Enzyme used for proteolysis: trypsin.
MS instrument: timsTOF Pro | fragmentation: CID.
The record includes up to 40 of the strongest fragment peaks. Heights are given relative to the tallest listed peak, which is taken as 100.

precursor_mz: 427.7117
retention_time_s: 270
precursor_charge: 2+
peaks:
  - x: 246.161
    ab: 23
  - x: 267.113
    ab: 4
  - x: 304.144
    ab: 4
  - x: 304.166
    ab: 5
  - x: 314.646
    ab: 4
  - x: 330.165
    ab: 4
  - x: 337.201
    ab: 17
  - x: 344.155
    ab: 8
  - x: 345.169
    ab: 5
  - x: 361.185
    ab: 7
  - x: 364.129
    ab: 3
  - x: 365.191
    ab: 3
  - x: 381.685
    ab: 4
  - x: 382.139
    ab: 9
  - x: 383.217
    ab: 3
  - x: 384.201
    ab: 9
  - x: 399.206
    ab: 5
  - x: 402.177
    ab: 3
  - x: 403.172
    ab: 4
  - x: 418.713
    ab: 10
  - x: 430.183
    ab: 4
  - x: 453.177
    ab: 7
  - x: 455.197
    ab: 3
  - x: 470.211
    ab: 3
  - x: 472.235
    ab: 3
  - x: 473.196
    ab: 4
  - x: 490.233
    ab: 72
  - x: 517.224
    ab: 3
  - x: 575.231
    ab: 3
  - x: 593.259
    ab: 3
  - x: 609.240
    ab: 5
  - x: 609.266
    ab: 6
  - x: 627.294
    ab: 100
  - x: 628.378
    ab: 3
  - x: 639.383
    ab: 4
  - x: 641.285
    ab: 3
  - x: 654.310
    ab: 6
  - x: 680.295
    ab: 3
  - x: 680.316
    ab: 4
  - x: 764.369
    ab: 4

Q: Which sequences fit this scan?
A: GGLHEDAR
P(correct): 99%

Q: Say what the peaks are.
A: [(246.161, "y(2)"), (361.185, "y(3)"), (490.233, "y(4)"), (627.294, "y(5)"), (399.206, "y(7)^2+"), (365.191, "b(4)"), (609.266, "b(6)"), (680.295, "b(7)"), (344.155, "y(3)-NH3"), (473.196, "y(4)-NH3"), (337.201, "a(4)"), (418.713, "parent-H2O^2+"), (267.113, "int(HE)"), (364.129, "int(HED-H2O)"), (382.139, "int(HED)"), (453.177, "int(HEDA)")]

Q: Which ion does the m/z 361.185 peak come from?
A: Peak at m/z 361.185, assigned y(3): the last 3 residues (DAR), charge 1+.

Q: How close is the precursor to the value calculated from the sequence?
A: The error is +5.4 ppm relative to the theoretical m/z of 427.7094.

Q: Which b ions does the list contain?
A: b4, b6 and b7.